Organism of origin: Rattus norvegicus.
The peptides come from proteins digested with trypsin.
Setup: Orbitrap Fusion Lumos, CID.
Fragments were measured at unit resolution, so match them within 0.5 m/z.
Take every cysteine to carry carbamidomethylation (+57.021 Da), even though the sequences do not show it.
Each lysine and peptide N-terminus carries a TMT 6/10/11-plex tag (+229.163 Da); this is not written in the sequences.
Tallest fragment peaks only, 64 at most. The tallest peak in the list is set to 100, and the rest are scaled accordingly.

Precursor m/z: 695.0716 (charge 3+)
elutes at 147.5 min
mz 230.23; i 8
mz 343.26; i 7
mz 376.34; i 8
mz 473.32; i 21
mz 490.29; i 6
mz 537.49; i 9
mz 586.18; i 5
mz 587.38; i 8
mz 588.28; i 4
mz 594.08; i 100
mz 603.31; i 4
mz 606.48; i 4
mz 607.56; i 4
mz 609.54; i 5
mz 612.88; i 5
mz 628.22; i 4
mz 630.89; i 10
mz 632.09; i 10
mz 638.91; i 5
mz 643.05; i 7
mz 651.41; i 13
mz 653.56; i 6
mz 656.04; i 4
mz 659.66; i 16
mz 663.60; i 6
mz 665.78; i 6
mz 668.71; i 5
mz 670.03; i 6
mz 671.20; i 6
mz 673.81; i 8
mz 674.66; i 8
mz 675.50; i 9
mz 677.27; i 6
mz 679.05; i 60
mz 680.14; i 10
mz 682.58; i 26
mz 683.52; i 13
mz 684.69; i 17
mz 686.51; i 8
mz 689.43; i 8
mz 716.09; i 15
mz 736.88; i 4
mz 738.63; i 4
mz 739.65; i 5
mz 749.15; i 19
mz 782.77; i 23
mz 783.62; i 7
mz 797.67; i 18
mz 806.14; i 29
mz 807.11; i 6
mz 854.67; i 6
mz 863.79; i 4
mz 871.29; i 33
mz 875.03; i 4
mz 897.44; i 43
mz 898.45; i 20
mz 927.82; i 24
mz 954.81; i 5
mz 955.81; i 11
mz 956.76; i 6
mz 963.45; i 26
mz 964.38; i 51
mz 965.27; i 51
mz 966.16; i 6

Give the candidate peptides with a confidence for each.
LFYEDIKENPK (prob. 99%)

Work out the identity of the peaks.
mz,ion
343.26,b1
376.34,y1
473.32,y2
490.29,b2
537.49,y5^2+
587.38,y3
588.28,y3 isotope
594.08,y6^2+
651.41,y7^2+
653.56,b3
675.50,b7-H2O^2+
684.69,b7^2+
716.09,y8^2+
749.15,b8^2+
797.67,y9^2+
806.14,b9^2+
854.67,b10^2+
871.29,y10^2+
897.44,b5
898.45,b5 isotope